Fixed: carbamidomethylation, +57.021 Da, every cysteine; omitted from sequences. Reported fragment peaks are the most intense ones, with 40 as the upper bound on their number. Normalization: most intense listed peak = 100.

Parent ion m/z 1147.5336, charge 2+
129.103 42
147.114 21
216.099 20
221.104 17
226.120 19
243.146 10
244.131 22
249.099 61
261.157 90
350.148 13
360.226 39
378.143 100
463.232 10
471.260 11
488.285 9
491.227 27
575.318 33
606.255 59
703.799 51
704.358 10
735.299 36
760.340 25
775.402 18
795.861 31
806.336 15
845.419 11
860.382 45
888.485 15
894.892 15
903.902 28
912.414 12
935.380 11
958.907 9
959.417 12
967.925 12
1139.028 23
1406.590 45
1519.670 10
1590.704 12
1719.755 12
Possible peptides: {"[Gln->pyro-Glu]-QHELDEAEERADIAESQVNK": "99%"}
Mods: cyclisation to pyroglutamate on the N-terminus | Molecular formula: C94H148N28O39 | Theoretical neutral mass: 2293.0458 Da | Intensity explained: 95% | Bond coverage: 15 of 19
Peak assignments: 129.103 = y1-H2O, 147.114 = y1, 216.099 = int SQ, 221.104 = a2, 243.146 = y2-H2O, 244.131 = y2-NH3, 249.099 = b2, 261.157 = y2, 350.148 = a3, 360.226 = y3, 378.143 = b3, 463.232 = a4, 471.260 = y4-NH3, 488.285 = y4, 491.227 = b4, 575.318 = y5, 606.255 = b5, 703.799 = b12^2+, 704.358 = y6, 735.299 = b6, 760.340 = b13^2+, 775.402 = y7, 795.861 = b14^2+, 806.336 = b7, 860.382 = b15^2+, 888.485 = y8, 894.892 = b16-H2O^2+, 903.902 = b16^2+, 935.380 = b8, 959.417 = b17-NH3^2+, 967.925 = b17^2+, 1139.028 = p-NH3^2+, 1406.590 = b12, 1519.670 = b13, 1590.704 = b14, 1719.755 = b15

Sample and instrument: The specimen is from Homo sapiens. Recorded for this sample: clinical group: histologically normal; time: adult; material: heart; extract: basic reversed-phase peptide fractionation; method: basic reversed-phase fractionation, LTQ Orbitrap Velos; fraction: 18. The spectra were recorded with HCD fragmentation.